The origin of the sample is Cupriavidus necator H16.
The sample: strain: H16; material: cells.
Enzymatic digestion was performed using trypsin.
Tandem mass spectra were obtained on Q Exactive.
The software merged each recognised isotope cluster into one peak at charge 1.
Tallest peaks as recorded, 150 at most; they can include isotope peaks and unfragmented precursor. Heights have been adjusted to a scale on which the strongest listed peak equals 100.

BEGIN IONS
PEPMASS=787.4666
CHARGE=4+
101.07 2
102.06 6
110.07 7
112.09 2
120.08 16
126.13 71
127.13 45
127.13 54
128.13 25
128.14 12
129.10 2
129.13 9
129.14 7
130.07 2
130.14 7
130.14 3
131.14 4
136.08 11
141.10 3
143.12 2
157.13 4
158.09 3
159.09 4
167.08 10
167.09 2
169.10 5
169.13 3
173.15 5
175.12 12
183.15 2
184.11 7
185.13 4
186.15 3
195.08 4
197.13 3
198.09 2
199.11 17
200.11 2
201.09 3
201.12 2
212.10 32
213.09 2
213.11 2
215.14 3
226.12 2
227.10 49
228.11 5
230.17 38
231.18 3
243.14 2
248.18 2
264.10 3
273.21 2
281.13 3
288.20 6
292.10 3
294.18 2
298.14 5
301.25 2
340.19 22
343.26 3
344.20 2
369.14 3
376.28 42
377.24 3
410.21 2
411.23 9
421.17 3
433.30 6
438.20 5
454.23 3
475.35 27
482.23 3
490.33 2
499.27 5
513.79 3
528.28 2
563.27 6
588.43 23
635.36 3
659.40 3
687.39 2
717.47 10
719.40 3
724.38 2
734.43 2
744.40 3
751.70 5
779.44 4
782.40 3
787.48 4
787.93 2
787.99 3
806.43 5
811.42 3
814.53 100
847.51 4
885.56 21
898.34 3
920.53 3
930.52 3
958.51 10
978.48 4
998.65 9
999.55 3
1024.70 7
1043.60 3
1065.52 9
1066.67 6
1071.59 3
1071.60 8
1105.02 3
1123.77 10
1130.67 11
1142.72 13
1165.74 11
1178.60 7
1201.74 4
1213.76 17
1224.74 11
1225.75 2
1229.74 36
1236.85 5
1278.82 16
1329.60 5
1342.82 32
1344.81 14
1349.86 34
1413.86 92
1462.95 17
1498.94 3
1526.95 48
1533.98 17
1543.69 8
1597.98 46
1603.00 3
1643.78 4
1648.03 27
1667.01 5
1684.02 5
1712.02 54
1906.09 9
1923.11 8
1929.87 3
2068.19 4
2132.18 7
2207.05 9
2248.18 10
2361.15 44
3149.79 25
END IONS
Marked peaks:
ion	m/z
Imm-E	102.06
reporter	126.13
reporter	127.13
reporter	127.13
reporter	128.13
reporter	128.14
reporter	129.13
reporter	129.14
reporter	130.14
reporter	130.14
reporter	131.14
internal-AP-CO	141.10
internal-LA-CO	157.13
internal-AP	169.10
internal-NP-CO	184.11
internal-LA	185.13
internal-PE-CO	199.11
internal-PE-CO M+1	200.11
internal-NP	212.10
internal-NP M+1	213.11
internal-EI-CO	215.14
internal-PE	227.10
internal-PE M+1	228.11
tag ion	230.17
tag ion M+1	231.18
internal-EI	243.14
internal-APE	298.14
internal-PEI	340.19
y1	376.28
internal-PEIA	411.23
internal-PNPE	438.20
internal-NPEI	454.23
y2	475.35
b3-CH4SO	499.27
b3	563.27
y3	588.43
y4	717.47
y5	814.53
b12-H2O^2+	847.51
y6	885.56
b4	920.53
y7	998.65
b6-CH4SO	1066.67
b6	1130.67
b7-CH4SO	1165.74
a7	1201.74
y9	1224.74
y9 M+1	1225.75
b7	1229.74
b8-CH4SO	1278.82
b8	1342.82
b9-CH4SO	1349.86
b9	1413.86
b10-CH4SO	1462.95
b10	1526.95
b11-CH4SO	1533.98
b11	1597.98
b12-CH4SO	1648.03
a12	1684.02
b12	1712.02
b14-NH3	1906.09
b14	1923.11
b16-NH3	2132.18
Candidates: {"[TMT6plex]-M[Oxidation]ADK[TMT6plex]PLVLALANPNPEIAPELVK[TMT6plex]": 0.99}
Formula: C135[13C]12H247N30[15N]3O39S; Calculated monoisotopic mass: 3145.8393 Da; Share of listed intensity explained: 73%; Cleavages seen: 17 of 22; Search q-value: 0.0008; Protein's organism: Cupriavidus necator; Neutral mass: 3145.837 Da